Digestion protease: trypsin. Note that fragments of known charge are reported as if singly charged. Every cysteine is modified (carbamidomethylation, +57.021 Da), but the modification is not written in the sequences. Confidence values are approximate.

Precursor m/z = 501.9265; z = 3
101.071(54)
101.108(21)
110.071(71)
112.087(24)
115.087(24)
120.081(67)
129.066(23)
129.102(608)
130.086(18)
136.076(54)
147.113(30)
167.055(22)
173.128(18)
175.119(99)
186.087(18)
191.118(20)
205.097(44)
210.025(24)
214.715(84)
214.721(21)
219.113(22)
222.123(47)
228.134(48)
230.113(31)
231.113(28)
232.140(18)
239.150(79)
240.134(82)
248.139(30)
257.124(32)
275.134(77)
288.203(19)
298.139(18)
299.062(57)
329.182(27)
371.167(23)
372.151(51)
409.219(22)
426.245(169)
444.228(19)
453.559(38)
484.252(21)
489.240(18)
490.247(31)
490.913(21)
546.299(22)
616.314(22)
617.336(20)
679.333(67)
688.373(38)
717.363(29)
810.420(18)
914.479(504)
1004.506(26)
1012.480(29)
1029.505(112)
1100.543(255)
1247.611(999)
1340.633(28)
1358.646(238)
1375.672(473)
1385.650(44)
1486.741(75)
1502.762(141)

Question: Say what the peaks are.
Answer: 175.119: y1, 426.245: y4, 914.479: y9, 1029.505: y10, 1100.543: y11, 1247.611: y12, 1375.672: y13, 409.219: y4-NH3, 810.420: y8-NH3, 1012.480: y10-NH3, 1358.646: y13-NH3, 679.333: y13-H2O(2+), 239.150: b2-H2O, 240.134: b2-NH3, 120.081: b2-H2O(2+), 101.108: a1, 191.118: FA-CO internal, 219.113: FA internal, 101.071: imm Q, 112.087: imm R-NH3

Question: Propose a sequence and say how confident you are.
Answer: KQFADSGSTRPGPR 99%

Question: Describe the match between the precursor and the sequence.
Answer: Theoretical m/z 501.9269; mass error -0.9 ppm.

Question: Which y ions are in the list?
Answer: y1, y4, y9, y10, y11, y12 and y13.

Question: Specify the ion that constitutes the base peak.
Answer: m/z 1247.611, ion y12, the last 12 residues (FADSGSTRPGPR), charge 1+.

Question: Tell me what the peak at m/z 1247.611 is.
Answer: The identity of the m/z 1247.611 peak is y12: the last 12 residues (FADSGSTRPGPR), charge 1+.